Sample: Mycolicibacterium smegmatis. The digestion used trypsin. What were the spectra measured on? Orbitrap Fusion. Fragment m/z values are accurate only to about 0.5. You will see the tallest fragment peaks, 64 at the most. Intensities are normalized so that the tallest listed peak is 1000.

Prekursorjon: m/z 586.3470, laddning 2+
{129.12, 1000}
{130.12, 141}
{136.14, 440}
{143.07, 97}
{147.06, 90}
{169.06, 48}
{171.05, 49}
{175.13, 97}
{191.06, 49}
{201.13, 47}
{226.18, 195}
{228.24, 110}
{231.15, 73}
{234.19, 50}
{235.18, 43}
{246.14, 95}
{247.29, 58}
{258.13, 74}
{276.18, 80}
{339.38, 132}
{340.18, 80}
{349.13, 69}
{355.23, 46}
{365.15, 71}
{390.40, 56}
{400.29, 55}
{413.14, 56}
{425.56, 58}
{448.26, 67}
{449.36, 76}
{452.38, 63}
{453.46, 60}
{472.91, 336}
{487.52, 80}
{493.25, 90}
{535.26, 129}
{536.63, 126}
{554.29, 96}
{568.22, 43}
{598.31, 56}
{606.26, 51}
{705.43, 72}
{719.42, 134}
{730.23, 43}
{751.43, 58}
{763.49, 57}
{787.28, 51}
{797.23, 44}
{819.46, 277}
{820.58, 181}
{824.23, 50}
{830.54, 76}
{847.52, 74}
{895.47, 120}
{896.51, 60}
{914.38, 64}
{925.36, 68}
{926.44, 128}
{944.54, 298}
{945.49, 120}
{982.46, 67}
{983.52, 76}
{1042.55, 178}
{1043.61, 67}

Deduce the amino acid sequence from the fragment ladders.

Precursor: m/z 586.3470; charge: 2+; neutral mass: 1170.679 Da.

Stepping through the y ions from the C-terminus, beginning from water plus a proton (19.018):
y1 147.06: +128.04 = K/Q
y2 234.19: +87.13 = S
y3 365.15: +130.96 = M
y4 493.25: +128.10 = K/Q
y5 606.26: +113.01 = L/I
y6 719.42: +113.16 = L/I
y7 847.52: +128.10 = K/Q
y8 944.54: +97.02 = P
MH+ exceeds the last y ion by 227.15, corresponding to possibly A + R, or K/Q + V, or L/I + N (order not shown)

Partial sequence: [227.15]P(K/Q)LL(K/Q)MS(K/Q). Mass does not tell L from I, so L stands for either.

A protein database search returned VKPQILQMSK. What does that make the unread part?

The gap of 227.15 is VK, calculated 227.163.
The peptide's calculated mass is 1170.679 Da.

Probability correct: 99%
Assignments: 129.12 is y1-H2O, 147.06 is y1, 228.24 is b2, 234.19 is y2, 365.15 is y3, 472.91 is y8++, 493.25 is y4, 606.26 is y5, 719.42 is y6, 830.54 is y7-NH3, 847.52 is y7, 926.44 is y8-H2O, 944.54 is y8, 945.49 is y8 isotope